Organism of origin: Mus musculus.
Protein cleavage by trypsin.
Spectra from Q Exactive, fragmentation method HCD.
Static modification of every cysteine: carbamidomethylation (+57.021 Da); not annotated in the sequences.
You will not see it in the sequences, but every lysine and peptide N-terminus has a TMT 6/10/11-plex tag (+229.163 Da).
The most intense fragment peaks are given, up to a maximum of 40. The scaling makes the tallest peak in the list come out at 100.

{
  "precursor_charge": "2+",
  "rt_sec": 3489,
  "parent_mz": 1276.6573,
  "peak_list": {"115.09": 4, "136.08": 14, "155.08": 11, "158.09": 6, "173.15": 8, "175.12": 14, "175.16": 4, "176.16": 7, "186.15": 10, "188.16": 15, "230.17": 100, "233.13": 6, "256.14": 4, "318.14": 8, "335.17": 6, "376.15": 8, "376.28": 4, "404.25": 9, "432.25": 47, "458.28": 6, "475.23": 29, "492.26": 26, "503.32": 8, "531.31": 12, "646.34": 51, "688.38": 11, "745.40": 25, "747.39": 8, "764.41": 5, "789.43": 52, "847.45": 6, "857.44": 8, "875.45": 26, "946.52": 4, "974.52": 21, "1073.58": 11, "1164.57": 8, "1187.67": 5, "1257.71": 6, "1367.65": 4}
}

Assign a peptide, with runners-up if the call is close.
W(+15.99)VDTQVVLAMPYDTPVPGYR (prob. 90%)

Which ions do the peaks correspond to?
136.08 imm. Y | 155.08 int. PG | 158.09 y1-NH3 | 175.12 y1 | 230.17 intact tag | 318.14 int. PGY | 376.15 int. PYD | 404.25 a1 | 432.25 b1 | 475.23 y4-NH3 | 492.26 y4 | 503.32 a2 | 531.31 b2 | 646.34 b3 | 688.38 y6 | 747.39 b4 | 789.43 y7 | 847.45 a5 | 857.44 b5-H2O | 875.45 b5 | 946.52 a6 | 974.52 b6 | 1073.58 b7 | 1164.57 y10 | 1257.71 b9

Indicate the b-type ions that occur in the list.
b1, b2, b3, b4, b5, b6, b7 and b9.